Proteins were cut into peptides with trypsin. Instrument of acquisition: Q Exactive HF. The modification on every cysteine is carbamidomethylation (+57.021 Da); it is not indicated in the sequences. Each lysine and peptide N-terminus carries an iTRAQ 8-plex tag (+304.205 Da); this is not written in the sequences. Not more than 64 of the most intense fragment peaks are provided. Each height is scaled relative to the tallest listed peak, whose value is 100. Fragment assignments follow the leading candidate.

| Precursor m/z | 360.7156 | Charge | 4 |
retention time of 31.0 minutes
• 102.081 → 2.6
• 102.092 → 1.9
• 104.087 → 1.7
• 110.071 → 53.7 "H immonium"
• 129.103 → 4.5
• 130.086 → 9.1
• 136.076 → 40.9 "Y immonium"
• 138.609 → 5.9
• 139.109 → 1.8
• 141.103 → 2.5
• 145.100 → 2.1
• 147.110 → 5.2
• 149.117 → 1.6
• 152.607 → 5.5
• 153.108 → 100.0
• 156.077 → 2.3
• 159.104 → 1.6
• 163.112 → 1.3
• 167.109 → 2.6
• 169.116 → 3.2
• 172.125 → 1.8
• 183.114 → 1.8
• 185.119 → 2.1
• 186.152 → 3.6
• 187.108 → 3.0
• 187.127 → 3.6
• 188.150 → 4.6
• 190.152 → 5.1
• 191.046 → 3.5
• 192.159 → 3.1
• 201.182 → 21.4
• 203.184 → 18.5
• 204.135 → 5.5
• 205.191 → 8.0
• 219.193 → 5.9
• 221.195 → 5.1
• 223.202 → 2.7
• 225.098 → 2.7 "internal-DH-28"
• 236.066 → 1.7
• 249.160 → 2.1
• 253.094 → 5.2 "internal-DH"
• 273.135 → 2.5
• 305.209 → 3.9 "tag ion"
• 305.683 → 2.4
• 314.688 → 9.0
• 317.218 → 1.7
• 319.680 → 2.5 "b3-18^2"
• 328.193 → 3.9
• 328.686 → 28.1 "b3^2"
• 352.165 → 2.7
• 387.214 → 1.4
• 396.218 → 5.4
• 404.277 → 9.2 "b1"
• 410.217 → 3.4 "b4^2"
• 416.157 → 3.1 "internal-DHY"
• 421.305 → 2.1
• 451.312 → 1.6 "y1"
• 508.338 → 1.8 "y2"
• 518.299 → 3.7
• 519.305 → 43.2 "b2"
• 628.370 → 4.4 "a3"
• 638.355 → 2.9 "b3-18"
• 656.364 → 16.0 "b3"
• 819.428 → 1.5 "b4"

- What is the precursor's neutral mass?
  Neutral mass: 1438.833 Da; formula: (m/z − 1.00728) × 4.

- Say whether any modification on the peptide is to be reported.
  No, there is none to report.

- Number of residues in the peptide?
  It contains 7 residues.

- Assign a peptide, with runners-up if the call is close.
  1. VDHYLGK [99%]